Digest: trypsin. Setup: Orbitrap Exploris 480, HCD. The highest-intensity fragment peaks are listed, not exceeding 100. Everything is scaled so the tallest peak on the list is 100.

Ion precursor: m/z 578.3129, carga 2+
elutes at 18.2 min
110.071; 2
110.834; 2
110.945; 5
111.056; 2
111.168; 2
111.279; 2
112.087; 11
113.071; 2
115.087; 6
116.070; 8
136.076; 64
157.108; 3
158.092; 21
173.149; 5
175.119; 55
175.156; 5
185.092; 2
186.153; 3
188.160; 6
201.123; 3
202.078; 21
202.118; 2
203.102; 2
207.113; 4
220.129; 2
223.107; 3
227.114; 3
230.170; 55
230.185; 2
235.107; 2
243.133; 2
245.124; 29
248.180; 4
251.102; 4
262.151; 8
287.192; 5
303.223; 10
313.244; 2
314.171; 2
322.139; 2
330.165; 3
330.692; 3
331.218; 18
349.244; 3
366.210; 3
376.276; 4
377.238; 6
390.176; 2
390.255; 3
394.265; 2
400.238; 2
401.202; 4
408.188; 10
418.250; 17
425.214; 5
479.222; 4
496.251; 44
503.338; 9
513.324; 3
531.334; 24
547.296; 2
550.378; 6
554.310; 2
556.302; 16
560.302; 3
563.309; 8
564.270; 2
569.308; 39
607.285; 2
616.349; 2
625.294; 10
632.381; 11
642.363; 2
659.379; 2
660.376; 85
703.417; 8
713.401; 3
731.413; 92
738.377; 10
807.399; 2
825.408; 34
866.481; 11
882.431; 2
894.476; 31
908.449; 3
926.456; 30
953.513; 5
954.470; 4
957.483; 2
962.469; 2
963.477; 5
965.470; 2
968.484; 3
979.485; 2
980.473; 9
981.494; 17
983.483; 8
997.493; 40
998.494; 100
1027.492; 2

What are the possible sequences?
(tmt)-TSLEAYSR (very strong)

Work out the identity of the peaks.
[(112.09, "imm. R-NH3"), (136.08, "imm. Y"), (157.11, "y1-H2O"), (158.09, "y1-NH3"), (175.12, "y1"), (201.12, "internal-SL"), (207.11, "internal-AY-CO"), (223.11, "internal-YS-CO"), (230.17, "intact tag"), (235.11, "internal-AY"), (243.13, "internal-LE"), (245.12, "y2-NH3"), (251.10, "internal-YS"), (262.15, "y2"), (303.22, "a1"), (314.17, "internal-LEA"), (322.14, "internal-AYS"), (330.17, "internal-SLE"), (331.22, "b1"), (390.26, "a2"), (400.24, "b2-H2O"), (401.20, "internal-SLEA"), (408.19, "y3-NH3"), (418.25, "b2"), (425.21, "y3"), (479.22, "y4-NH3"), (496.25, "y4"), (503.34, "a3"), (513.32, "b3-H2O"), (531.33, "b3"), (569.31, "prec-H2O 2+"), (607.29, "y5-H2O"), (625.29, "y5"), (632.38, "a4"), (642.36, "b4-H2O"), (660.38, "b4"), (703.42, "a5"), (713.40, "b5-H2O"), (731.41, "b5"), (738.38, "y6"), (807.40, "y7-H2O"), (825.41, "y7"), (866.48, "a6"), (894.48, "b6")]

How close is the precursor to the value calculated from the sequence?
Taking 578.3140 as the calculated m/z, the error equals -1.9 ppm.

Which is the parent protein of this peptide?
DNA gyrase subunit A (gyrA, A0AAD0YRM2, Chryseobacterium indologenes), residues 630 to 637; the same sequence is also encoded elsewhere (other genes: 1).

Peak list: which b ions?
b1, b2, b3, b4, b5 and b6.

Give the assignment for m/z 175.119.
The ion at m/z 175.119 is y1, corresponding to the last residue (R), charge 1+.